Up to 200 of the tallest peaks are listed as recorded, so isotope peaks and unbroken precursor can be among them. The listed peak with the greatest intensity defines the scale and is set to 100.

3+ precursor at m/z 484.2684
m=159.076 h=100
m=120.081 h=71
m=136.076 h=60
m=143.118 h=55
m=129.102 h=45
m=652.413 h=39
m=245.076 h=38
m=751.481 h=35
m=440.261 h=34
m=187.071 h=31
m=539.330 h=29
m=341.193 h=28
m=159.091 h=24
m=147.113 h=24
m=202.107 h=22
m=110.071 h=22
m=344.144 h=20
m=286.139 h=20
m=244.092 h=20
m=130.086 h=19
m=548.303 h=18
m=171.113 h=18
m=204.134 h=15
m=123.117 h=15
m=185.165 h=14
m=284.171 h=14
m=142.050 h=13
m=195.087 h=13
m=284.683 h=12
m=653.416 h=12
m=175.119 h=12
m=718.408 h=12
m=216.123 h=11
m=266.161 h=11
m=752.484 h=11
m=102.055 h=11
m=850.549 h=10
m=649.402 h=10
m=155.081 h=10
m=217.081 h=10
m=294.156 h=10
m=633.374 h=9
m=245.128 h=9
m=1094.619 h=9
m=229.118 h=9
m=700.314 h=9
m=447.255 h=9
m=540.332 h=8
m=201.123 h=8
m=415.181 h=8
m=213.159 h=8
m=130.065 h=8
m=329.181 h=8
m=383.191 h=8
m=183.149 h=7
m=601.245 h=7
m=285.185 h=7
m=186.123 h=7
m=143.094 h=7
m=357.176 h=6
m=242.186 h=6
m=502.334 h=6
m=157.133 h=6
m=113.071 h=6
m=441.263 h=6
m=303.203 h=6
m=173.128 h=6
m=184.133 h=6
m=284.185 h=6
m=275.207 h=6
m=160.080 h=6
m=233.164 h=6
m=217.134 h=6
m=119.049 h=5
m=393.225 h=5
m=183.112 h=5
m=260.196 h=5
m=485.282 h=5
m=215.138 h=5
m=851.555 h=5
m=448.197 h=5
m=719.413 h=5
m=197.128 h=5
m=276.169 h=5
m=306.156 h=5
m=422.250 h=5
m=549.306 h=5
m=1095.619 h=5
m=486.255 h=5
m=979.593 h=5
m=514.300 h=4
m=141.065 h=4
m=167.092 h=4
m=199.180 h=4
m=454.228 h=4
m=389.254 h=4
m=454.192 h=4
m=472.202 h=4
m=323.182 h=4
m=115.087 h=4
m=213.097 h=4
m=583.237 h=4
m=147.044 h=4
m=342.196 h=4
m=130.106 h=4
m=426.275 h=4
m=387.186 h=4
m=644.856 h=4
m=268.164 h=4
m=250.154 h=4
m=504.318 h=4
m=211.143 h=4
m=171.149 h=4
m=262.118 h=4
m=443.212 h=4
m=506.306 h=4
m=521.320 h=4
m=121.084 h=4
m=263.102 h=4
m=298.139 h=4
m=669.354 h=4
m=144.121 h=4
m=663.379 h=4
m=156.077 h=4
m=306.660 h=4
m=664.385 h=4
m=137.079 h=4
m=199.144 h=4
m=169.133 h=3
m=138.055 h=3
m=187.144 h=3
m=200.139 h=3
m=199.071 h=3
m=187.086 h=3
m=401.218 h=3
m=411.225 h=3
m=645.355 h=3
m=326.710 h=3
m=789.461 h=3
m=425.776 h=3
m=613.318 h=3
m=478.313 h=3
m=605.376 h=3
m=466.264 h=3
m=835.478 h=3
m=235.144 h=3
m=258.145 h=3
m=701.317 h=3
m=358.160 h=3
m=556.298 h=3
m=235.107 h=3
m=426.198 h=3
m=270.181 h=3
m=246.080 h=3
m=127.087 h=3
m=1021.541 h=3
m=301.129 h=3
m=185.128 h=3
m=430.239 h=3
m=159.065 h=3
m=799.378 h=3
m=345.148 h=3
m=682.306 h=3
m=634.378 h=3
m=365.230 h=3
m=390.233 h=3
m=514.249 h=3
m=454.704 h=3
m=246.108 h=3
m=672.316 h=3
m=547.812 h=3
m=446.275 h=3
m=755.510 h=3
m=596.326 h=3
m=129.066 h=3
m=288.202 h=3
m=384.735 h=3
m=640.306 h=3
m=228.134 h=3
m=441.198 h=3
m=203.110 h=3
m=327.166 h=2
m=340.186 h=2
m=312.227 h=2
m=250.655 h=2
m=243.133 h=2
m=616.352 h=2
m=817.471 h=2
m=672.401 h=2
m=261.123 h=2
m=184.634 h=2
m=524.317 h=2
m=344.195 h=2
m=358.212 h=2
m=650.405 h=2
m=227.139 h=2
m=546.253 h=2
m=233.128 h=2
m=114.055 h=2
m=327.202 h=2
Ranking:
  N(deam)AGIDEVVLVVGHK - very high
PTMs: deamidation on N1
Mass error: +0.4 ppm
Share of listed intensity explained: 42%
Bond coverage: 12 of 13
Source protein: Bifunctional protein GlmU (glmU, A3DIP9)
Species: Acetivibrio thermocellus
Observed mass: 1449.783 Da
Stretches of unproven order: N1-A2
Peak labels:
y1 147.113
y2 284.171
y3 341.193
y4 440.261
y5 539.330
y6 652.413
y6^2 326.710
y7 751.481
y8 850.549
y8^2 425.776
y9 979.593
y10 1094.619
y10^2 547.812
b2 187.071
b3 244.092
b4 357.176
b5 472.202
b6 601.245
b7 700.314
b8 799.378
y1-H2O 129.102
y1-NH3 130.086
y2-H2O 266.161
y3-H2O 323.182
y4-H2O 422.250
b5-H2O 454.192
b6-H2O 583.237
b7-H2O 682.306
a2 159.076
a4 329.181
a7 672.316
int GID 286.139
int VGH 294.156
int VVL 312.227
int DEV 344.144
int IDE 358.160
int VVGH 393.225
int GIDE 415.181
int DEVV 443.212
Imm-E 102.055
Imm-H 110.071
y1-H2O M+1 130.106
a2 M+1 160.080
y3 M+1 342.196
int DEV M+1 345.148
y4 M+1 441.263
y5 M+1 540.332
y6 M+1 653.416
b7 M+1 701.317
y7 M+1 752.484
y8 M+1 851.555
y10 M+1 1095.619

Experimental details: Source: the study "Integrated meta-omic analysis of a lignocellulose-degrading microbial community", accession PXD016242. Sample details: organism: SEM1b microbial consortium (Ruminiclostridium thermocellum, Coprothermobacter proteolyticus, Methanothermobacter thermautotrophicus and others); material: cells from culture; medium: spruce cellulose medium; time: 18 h. Peptides were generated by digestion with trypsin. Which instrument and fragmentation? Q Exactive and HCD.